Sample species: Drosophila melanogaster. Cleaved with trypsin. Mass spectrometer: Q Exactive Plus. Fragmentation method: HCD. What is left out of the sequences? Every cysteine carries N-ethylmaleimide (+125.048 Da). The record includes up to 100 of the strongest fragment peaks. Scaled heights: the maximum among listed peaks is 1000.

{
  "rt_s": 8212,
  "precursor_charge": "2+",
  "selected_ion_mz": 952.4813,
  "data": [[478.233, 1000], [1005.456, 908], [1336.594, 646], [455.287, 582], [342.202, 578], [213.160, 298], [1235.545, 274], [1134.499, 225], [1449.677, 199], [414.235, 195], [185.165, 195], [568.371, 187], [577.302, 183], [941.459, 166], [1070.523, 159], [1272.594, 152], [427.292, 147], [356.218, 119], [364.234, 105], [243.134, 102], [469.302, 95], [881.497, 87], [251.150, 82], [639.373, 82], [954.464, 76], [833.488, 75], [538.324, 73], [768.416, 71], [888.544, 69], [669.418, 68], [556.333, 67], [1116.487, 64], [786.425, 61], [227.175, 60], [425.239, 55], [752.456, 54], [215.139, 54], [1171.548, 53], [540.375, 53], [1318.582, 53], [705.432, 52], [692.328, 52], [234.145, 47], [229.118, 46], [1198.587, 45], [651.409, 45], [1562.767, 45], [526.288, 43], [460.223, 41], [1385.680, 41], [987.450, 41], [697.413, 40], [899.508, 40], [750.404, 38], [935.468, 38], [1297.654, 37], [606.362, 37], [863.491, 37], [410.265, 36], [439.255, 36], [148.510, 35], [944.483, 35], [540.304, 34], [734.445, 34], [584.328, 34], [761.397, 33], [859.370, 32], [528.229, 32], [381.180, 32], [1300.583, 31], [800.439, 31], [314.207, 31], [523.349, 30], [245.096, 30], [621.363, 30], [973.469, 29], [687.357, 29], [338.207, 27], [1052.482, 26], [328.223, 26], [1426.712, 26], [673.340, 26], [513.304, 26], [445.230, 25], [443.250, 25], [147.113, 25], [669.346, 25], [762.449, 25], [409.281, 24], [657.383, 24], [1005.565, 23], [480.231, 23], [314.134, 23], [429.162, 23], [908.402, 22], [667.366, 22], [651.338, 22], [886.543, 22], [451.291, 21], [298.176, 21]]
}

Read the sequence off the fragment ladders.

Precursor m/z 952.4813 at 2+ works out to 1902.948 Da neutral mass.

Here is the y series, read from the C-terminus and starting from water plus a proton (19.018):
y1 147.113: +128.095 = K
y2 234.145: +87.032 = S
y3 381.180: +147.035 = M(+15.99)
y4 478.233: +97.053 = P
y5 577.302: +99.069 = V
y6 692.328: +115.026 = D
y8 908.402: +216.074 = possibly D + T, or E + S
y9 1005.456: +97.054 = P
y10 1134.499: +129.043 = E
y11 1235.545: +101.046 = T
y12 1336.594: +101.049 = T
y13 1449.677: +113.083 = L/I
y14 1562.767: +113.090 = L/I
Difference between MH+ and the last y ion: 341.19 = residues not identified by this step

We read the b series from the N-terminus, starting from a proton (1.007):
b2 213.160: +212.153 = possibly L/I + V
b3 342.202: +129.042 = E
b4 455.287: +113.085 = L/I
b5 568.371: +113.084 = L/I
b6 669.418: +101.047 = T
b8 899.508: +230.090 = possibly E + T, or M + V

These steps get as far as <gap 212.153>ELLTTEP<gap 216.074>DVPM(ox)SK, leaving the gaps open. Leu and Ile weigh the same, so both are written L.

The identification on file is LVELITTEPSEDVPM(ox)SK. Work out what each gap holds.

The gap of 212.153 is LV, calculated 212.152.
The gap of 216.074 is SE, calculated 216.075.
Calculated mass 1902.950 Da; observed 1902.948 Da.

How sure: secure, 99%
What each peak is: 147.11 [y1] | 234.15 [y2] | 381.18 [y3] | 478.23 [y4] | 577.30 [y5] | 692.33 [y6] | 908.40 [y8] | 1005.46 [y9] | 1134.50 [y10] | 1235.55 [y11] | 1336.59 [y12] | 1449.68 [y13] | 1562.77 [y14] | 213.16 [b2] | 342.20 [b3] | 455.29 [b4] | 568.37 [b5] | 669.42 [b6] | 899.51 [b8] | 414.24 [y4-CH4SO] | 460.22 [y4-H2O] | 513.30 [y5-CH4SO] | 941.46 [y9-CH4SO] | 987.45 [y9-H2O] | 1116.49 [y10-H2O] | 1171.55 [y11-CH4SO] | 1272.59 [y12-CH4SO] | 1318.58 [y12-H2O] | 1385.68 [y13-CH4SO] | 651.41 [b6-H2O] | 752.46 [b7-H2O] | 881.50 [b8-H2O] | 185.17 [a2] | 314.21 [a3] | 427.29 [a4] | 540.38 [a5] | 215.14 [int. IT] | 227.18 [int. LI] | 229.12 [int. VE] | 243.13 [int. EL] | 245.10 [int. PM(ox)] | 314.13 [int. EPS] | 328.22 [int. LIT] | 338.21 [int. ELI-H2O] | 356.22 [int. ELI] | 429.16 [int. PSED] | 445.23 [int. ITTE] | 528.23 [int. PSEDV]